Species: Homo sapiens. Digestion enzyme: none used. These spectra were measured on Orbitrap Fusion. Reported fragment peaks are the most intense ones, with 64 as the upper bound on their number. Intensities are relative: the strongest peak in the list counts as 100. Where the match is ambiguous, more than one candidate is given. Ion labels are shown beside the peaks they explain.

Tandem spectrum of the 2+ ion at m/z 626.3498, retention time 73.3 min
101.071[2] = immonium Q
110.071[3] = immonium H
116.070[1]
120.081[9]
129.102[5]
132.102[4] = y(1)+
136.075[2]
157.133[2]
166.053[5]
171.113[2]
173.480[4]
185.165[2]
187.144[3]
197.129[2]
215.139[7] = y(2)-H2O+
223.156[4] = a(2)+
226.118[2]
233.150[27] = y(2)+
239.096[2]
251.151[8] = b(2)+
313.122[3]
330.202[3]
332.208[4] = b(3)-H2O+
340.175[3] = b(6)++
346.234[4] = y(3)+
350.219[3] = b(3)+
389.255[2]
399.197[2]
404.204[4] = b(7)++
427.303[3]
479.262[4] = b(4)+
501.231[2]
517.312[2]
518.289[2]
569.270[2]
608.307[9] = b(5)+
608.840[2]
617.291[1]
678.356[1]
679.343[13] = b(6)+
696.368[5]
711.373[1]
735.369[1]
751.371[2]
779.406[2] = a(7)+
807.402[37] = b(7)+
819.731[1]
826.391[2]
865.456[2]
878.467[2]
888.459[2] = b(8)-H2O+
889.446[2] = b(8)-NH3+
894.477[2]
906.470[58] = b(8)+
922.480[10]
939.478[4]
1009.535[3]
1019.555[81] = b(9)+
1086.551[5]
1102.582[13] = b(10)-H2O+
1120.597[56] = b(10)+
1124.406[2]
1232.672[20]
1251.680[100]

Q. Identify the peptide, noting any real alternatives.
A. HLVEEAQVITL
Probability correct: 99%
Also possible: none in contention